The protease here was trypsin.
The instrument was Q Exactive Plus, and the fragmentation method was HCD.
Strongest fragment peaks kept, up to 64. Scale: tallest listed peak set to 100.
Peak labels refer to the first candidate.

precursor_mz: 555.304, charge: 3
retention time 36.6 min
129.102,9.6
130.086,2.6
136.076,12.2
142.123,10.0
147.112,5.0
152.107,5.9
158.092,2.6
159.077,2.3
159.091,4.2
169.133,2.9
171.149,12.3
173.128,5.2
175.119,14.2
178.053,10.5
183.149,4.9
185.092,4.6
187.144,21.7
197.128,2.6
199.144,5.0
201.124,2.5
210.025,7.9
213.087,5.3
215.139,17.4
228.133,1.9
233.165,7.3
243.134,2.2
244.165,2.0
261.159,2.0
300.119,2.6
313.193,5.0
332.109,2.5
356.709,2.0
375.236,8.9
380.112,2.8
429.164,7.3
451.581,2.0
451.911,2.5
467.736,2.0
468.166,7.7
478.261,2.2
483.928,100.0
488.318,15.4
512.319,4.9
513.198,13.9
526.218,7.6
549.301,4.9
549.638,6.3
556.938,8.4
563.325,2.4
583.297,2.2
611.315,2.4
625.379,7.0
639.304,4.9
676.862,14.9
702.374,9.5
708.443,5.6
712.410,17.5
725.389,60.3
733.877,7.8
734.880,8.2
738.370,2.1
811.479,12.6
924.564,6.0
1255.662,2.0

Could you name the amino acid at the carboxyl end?
Residue: arginine (R).

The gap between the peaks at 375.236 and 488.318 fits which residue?
Gap of 113.082 observed, consistent with residue mass 113.084 for leucine or isoleucine (L/I).

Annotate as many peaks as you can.
ion	m/z
y_13+++	483.928
y_13++	725.389
a_2	187.144
y_6	712.410
b_2	215.139
y_4	488.318
y_12++	676.862
y_1	175.119
y_7	811.479
y_3	375.236
internal-PPDSE	526.218
internal-PDSE	429.164
y_5	625.379
p-H2O+++ 13C	549.638
y_8	924.564
y_5++	313.193
p-H2O+++	549.301
internal-PDS	300.119
y_1-NH3	158.092
b_2-H2O	197.128
internal-DSE	332.109
y_11	1255.662
y_6++	356.709

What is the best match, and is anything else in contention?
1) LTPPDSEIVSHLTVR, 99%